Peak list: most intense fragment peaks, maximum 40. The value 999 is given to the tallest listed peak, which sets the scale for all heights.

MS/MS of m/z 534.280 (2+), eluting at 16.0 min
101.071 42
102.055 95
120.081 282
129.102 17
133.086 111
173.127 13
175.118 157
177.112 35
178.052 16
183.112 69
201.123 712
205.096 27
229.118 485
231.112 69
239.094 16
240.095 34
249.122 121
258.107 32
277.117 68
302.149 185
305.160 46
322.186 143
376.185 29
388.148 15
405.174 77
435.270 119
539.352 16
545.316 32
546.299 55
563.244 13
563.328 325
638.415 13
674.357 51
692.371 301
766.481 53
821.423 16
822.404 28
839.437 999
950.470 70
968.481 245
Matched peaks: 175.118 is y1, 322.186 is y2, 435.270 is y3, 563.328 is y4, 692.371 is y5, 839.437 is y6, 968.481 is y7, 229.118 is b2, 376.185 is b3, 305.160 is y2-NH3, 545.316 is y4-H2O, 546.299 is y4-NH3, 674.357 is y5-H2O, 821.423 is y6-H2O, 822.404 is y6-NH3, 950.470 is y7-H2O, 201.123 is a2, 240.095 is internal EQ-H2O, 249.122 is internal EF-CO, 258.107 is internal EQ, 277.117 is internal EF, 405.174 is internal FEQ, 101.071 is immonium Q, 102.055 is immonium E, 120.081 is immonium F
First choice: VEFEQIFR
Certainty: 0.99
Elemental formula: C50H74N12O14
Cleavages seen: 7 of 7
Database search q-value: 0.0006
From protein: Rhesus-like glycoprotein A (rhgA, Q9NIV0)
Protein positions: 390-397
Organism: Dictyostelium discoideum

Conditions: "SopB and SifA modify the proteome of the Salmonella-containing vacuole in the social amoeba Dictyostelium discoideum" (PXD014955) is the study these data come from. The study's record names Dictyostelium discoideum and Salmonella enterica subsp. enterica serovar Typhimurium str. 14028S. The study asks how the Salmonella Typhimurium effectors SopB and SifA remodel the Salmonella-containing vacuole in the amoeba Dictyostelium discoideum. Fractions enriched in the vacuoles were isolated from amoebae infected with wild-type, sopB or sifA bacteria and analysed by gel-fractionated shotgun proteomics. Sample details: fraction: gel slice 1. Proteins were digested with trypsin. Instrument: Q Exactive (fragmentation by HCD).